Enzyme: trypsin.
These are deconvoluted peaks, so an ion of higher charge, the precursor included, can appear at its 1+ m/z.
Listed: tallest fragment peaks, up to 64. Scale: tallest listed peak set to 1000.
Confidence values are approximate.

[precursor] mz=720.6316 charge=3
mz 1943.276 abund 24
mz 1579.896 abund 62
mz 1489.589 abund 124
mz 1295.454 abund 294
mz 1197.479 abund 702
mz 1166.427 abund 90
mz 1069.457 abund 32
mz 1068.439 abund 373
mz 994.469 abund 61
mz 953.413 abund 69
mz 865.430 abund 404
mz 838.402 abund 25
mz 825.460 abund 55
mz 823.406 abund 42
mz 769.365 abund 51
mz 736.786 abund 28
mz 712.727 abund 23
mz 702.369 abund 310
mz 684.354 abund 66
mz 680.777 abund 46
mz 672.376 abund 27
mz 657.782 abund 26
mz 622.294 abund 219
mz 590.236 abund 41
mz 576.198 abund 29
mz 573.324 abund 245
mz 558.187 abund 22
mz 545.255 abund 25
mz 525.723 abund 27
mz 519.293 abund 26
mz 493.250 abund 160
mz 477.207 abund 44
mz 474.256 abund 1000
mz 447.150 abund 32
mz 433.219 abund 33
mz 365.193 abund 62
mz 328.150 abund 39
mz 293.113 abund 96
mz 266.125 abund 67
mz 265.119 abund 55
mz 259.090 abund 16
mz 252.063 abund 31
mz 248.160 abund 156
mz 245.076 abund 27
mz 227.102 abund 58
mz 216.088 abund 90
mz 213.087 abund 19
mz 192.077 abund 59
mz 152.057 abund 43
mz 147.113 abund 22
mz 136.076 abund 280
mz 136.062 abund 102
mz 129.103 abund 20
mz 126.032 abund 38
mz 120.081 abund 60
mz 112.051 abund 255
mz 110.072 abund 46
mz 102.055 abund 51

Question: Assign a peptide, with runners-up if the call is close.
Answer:
1) HQVQEFS[Phospho]DDEYEVPETK [0.99]

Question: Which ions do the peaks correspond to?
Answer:
474.26	y4
1197.48	b10-H3PO4
865.43	y7
1068.44	b9-H3PO4
702.37	y6
1295.45	b10
136.08	imm Y
573.32	y5
622.29	b5
493.25	b4
248.16	y2
1489.59	b12-H3PO4
293.11	internal EY
1166.43	b9
953.41	b8-H3PO4
266.13	b2
684.35	y6-H2O
365.19	b3
994.47	y8
120.08	imm F
227.10	internal PE
265.12	internal EY-CO
102.06	imm E
769.37	b6
680.78	b11-H3PO4++
110.07	imm H
477.21	b8-H3PO4++
328.15	internal PET
433.22	y7++
245.08	internal DE
147.11	y1
129.10	y1-H2O